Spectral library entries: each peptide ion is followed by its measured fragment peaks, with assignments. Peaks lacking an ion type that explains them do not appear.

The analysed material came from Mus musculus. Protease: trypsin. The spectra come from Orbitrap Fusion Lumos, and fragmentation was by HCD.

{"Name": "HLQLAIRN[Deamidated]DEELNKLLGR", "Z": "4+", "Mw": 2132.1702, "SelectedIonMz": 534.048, "masses": [1320.645, 878.487, 877.986, 829.923, 821.946, 821.446, 813.526, 774.892, 774.391, 717.369, 700.443, 666.041, 660.828, 652.321, 628.347, 596.307, 593.821, 586.401, 563.327, 531.786, 530.042, 529.792, 492.292, 474.273, 458.306, 407.267, 379.207, 361.197, 350.725, 345.223, 293.704, 251.149, 242.149, 232.139, 223.154, 215.113, 175.118], "heights": [97, 149, 93, 57, 88, 57, 56, 139, 101, 261, 362, 77, 748, 71, 128, 341, 102, 321, 60, 158, 381, 360, 62, 169, 999, 70, 75, 113, 87, 729, 70, 503, 67, 184, 447, 50, 104], "ion": ["b11", "y15 2+ M+1", "y15 2+", "b14-NH3 2+", "y14 2+ M+1", "y14 2+", "y7", "b13 2+ M+1", "b13 2+", "b12 2+", "y6", "y17 3+", "b11 2+", "b11-NH3 2+", "y16 3+", "b10 2+", "y10 2+", "y5", "b5", "b9 2+", "precursor-NH3 4+ M+1", "precursor-NH3 4+", "b4", "b8 2+", "y4", "y7 2+", "b3", "b3-H2O", "y6 2+", "y3", "y5 2+", "b2", "int(LQ)", "y2", "a2", "y2-NH3", "y1"]}
Confidence in the match: high

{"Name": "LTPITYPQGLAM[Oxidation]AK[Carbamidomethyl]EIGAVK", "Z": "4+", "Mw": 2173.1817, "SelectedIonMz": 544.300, "masses": [1260.688, 1196.691, 1090.586, 1026.589, 1019.548, 955.552, 872.514, 824.935, 801.478, 743.404, 711.405, 694.881, 689.380, 686.365, 671.373, 630.849, 616.364, 602.339, 598.850, 510.278, 508.311, 495.939, 487.321, 475.253, 396.223, 374.238, 317.217, 312.190, 294.180, 283.139, 265.117, 246.180, 244.164, 242.149, 237.122, 226.117, 215.138, 211.143, 187.143, 183.148], "heights": [137, 115, 167, 142, 140, 125, 289, 112, 150, 999, 345, 108, 72, 483, 197, 821, 158, 106, 292, 160, 114, 386, 170, 420, 113, 183, 92, 667, 650, 98, 85, 182, 135, 79, 175, 408, 469, 355, 505, 765], "ion": ["y12", "y12-CH4SO", "y10", "y10-CH4SO", "y9", "y9-CH4SO", "y8", "y15 2+", "y7", "y14 2+", "y14-CH4SO 2+", "y13 2+", "b6", "y13-NH3 2+", "b6-H2O", "y12 2+", "y6", "y11 2+", "y12-CH4SO 2+", "y9 2+", "b5-H2O", "y14 3+", "y5", "int(PITY)", "int(PQGL)", "y4", "y3", "b3", "b3-H2O", "int(PQG)", "int(TY)", "y2", "y5 2+", "int(GLA)", "int(TY-CO)", "int(PQ)", "b2", "int(PI)", "a2", "int(PI-CO)"]}
Confidence in the match: fairly high

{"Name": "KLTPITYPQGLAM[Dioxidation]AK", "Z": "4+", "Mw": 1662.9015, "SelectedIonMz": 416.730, "masses": [847.429, 817.475, 799.461, 750.375, 733.352, 654.414, 636.405, 622.319, 565.298, 553.368, 467.258, 452.215, 440.284, 424.218, 422.273, 381.178, 343.232, 326.206, 325.222, 312.190, 294.180, 283.138, 242.185, 242.148, 235.073, 226.117, 224.175, 218.148, 211.143, 207.078, 199.107, 198.122, 185.127, 183.148, 147.112], "heights": [339, 145, 129, 222, 407, 126, 168, 806, 158, 176, 113, 999, 402, 384, 183, 481, 646, 148, 97, 166, 107, 286, 164, 153, 291, 500, 122, 541, 96, 135, 188, 233, 142, 306, 272], "ion": ["y8", "b7", "b7-H2O", "y7", "y7-NH3", "b6", "b6-H2O", "y6", "y5", "b5", "int(PQGLA)", "y4", "b4", "y8 2+", "b4-H2O", "y3", "b3", "b3-NH3", "b3-H2O", "int(LTP)", "int(LTP-H2O)", "int(PQG)", "b2", "int(GLA)", "int(AM[Dioxidation])", "int(PQ)", "b2-H2O", "y2", "int(PI)", "int(AM[Dioxidation]-CO)", "int(TP)", "int(PQ-CO)", "int(LA)", "int(PI-CO)", "y1"]}
Confidence in the match: fairly high